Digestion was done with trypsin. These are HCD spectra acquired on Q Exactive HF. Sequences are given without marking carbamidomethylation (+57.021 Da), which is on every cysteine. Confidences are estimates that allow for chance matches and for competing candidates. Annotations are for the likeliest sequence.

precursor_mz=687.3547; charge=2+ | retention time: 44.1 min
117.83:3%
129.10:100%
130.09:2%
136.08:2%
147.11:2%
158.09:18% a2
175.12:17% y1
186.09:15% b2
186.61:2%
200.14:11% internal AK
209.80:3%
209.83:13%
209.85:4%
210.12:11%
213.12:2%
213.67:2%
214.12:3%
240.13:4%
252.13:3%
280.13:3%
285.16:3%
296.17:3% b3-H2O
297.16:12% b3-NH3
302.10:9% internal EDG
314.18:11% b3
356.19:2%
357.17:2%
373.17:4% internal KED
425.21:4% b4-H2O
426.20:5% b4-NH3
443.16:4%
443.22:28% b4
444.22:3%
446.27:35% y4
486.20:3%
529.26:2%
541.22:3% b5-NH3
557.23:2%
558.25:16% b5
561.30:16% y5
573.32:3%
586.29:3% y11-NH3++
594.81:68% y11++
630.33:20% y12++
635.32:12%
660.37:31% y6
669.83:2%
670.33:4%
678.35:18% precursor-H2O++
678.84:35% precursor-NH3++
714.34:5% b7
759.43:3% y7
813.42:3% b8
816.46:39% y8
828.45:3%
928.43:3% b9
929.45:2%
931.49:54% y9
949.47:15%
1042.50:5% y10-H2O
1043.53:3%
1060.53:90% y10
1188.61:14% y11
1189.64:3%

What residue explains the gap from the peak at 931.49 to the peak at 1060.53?
Here the gap is 129.04, a match for glutamate (E) with its residue mass of 129.04.

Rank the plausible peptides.
1. NAKEDGVVDSALR	high

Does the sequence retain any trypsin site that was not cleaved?
missed=1; after K3.

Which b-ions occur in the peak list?
b2, b3, b4, b5, b7, b8 and b9.